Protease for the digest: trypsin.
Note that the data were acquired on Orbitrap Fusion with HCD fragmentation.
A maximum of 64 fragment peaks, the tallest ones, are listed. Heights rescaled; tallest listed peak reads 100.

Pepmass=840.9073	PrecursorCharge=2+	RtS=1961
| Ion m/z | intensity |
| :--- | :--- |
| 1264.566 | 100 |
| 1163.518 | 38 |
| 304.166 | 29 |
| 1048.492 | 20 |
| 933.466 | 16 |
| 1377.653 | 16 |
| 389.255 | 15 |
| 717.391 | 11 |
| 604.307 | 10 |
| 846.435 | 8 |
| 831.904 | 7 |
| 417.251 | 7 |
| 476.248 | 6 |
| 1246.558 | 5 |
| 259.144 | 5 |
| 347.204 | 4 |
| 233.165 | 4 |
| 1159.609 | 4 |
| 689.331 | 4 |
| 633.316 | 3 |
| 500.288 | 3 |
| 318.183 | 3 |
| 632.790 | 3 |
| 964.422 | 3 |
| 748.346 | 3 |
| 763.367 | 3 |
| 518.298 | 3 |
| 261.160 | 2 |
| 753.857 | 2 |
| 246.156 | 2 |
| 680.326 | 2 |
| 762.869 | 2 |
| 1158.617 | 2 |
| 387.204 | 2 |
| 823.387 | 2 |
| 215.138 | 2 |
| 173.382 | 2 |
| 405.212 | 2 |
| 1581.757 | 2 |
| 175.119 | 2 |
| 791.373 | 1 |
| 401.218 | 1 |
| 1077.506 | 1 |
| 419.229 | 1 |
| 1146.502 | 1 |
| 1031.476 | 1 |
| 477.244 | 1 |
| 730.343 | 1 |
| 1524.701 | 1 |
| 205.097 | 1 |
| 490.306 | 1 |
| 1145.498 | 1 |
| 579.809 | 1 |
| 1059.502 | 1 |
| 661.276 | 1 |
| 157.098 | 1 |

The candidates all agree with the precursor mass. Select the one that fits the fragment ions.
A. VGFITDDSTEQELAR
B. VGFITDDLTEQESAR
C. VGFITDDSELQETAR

Answer: C (VGFITDDSELQETAR).

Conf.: confident
Fragment assignments: 1264.566 -> y11 | 1163.518 -> y10 | 304.166 -> b3 | 1048.492 -> y9 | 933.466 -> y8 | 1377.653 -> y12 | 389.255 -> a4 | 717.391 -> y6 | 604.307 -> y5 | 846.435 -> y7 | 831.904 -> precursor-H2O^2 | 417.251 -> b4 | 476.248 -> y4 | 1246.558 -> y11-H2O | 347.204 -> y3 | 233.165 -> FI-CO internal | 689.331 -> y12^2 | 633.316 -> b6 | 500.288 -> b5-H2O | 318.183 -> GFI internal | 632.790 -> y11^2 | 964.422 -> b9 | 748.346 -> b7 | 763.367 -> y13^2 M+1 | 518.298 -> b5 | 261.160 -> FI internal | 753.857 -> y13-H2O^2 | 246.156 -> y2 | 680.326 -> y12-H2O^2 | 762.869 -> y13^2 | 215.138 -> IT internal | 1581.757 -> y14 | 175.119 -> y1 | 791.373 -> y14^2 | 1077.506 -> b10 | 419.229 -> GFIT internal | 1146.502 -> y10-NH3 | 1031.476 -> y9-NH3 | 730.343 -> b7-H2O | 1524.701 -> y13 | 205.097 -> GF internal | 490.306 -> a5 | 1145.498 -> y10-H2O | 1059.502 -> b10-H2O | 157.098 -> b2